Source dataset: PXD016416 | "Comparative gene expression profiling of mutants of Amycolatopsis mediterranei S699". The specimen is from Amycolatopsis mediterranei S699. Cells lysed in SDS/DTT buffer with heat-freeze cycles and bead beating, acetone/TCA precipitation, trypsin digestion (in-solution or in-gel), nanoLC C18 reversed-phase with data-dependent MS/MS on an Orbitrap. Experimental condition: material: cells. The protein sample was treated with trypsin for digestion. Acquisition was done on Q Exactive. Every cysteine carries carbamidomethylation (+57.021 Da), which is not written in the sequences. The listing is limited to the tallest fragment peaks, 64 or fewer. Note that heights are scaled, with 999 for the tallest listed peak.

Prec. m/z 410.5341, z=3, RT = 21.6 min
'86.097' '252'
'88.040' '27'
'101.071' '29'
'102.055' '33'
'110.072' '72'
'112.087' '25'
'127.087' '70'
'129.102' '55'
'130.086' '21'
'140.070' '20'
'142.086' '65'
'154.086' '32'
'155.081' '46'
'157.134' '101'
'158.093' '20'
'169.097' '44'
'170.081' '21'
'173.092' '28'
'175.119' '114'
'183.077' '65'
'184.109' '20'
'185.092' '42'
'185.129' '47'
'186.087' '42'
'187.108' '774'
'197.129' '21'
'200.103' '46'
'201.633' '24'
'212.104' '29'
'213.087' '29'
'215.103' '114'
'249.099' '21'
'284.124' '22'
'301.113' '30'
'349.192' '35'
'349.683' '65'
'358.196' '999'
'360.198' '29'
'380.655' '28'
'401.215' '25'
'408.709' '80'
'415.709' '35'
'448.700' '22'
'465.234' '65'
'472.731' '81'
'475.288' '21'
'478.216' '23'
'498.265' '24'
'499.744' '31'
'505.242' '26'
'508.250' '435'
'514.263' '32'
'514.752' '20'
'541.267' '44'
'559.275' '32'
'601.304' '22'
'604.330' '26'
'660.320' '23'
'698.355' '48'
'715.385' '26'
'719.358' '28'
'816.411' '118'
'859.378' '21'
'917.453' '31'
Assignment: DVANDPSEARR (prob. 99%)
Intensity explained: 62% | Cleavages seen: 6 of 10 | Protein match: Bacterial EndoU nuclease domain-containing protein (RAM_47430, A0A9R0UF80) | Protein positions: 32-42 | Precursor neutral mass: 1228.580 Da | Order not fixed by the main ion series: D1-V2, P6-E8, A9-R10
Ion assignments: 88.040 a1+, 102.055 imm(E), 112.087 imm(R-NH3), 158.093 y1-NH3+, 175.119 y1+, 185.092 int. PS, 186.087 int. AN, 187.108 a2+, 201.633 y3++, 213.087 int. DP, 215.103 b2+, 301.113 int. AND, 349.192 y6-H2O++, 349.683 y6-NH3++, 358.196 y6++, 415.709 y7++, 472.731 y8++, 508.250 y9++, 601.304 y5-NH3+, 698.355 y6-NH3+, 715.385 y6+
Probably mixed in: LAQTPDEAKEK/3 at m/z 410.55, with 185.129 b2+, 475.288 y4+, 604.330 y5+, 719.358 y6+, 816.411 y7+, 917.453 y8+